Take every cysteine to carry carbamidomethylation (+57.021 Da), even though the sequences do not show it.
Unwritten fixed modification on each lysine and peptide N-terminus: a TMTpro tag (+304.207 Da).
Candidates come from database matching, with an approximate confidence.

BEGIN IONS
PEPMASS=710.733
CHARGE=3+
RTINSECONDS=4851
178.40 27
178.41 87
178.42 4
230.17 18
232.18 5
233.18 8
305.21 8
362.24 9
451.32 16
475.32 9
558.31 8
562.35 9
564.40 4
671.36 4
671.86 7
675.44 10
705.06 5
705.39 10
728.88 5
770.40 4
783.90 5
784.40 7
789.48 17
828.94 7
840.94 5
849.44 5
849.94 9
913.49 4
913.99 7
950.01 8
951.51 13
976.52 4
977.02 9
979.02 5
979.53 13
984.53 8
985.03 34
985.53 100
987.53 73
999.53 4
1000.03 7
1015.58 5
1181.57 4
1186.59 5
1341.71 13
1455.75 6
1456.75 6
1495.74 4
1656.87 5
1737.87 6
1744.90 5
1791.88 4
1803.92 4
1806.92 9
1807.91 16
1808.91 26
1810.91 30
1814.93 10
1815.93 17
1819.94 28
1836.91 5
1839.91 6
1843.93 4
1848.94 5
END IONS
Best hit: none found
Neutral mass: 2129.177 Da

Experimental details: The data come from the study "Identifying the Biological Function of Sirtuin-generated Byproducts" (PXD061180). The sample was prepared from Homo sapiens. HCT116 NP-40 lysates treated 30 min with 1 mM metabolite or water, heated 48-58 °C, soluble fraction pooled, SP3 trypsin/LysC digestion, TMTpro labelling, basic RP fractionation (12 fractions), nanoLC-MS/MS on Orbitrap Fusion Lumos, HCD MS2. The sample: strain: HCT116; material: cell lysate; extract: soluble fraction after 48-58 °C heat gradient; multiplexed treatments: water control, O-acetyl-ADP-ribose, ADP-ribose, nicotinamide, NAD, AMP (1 mM each). The protein sample was treated with trypsin for digestion. These are HCD spectra acquired on Orbitrap Fusion Lumos.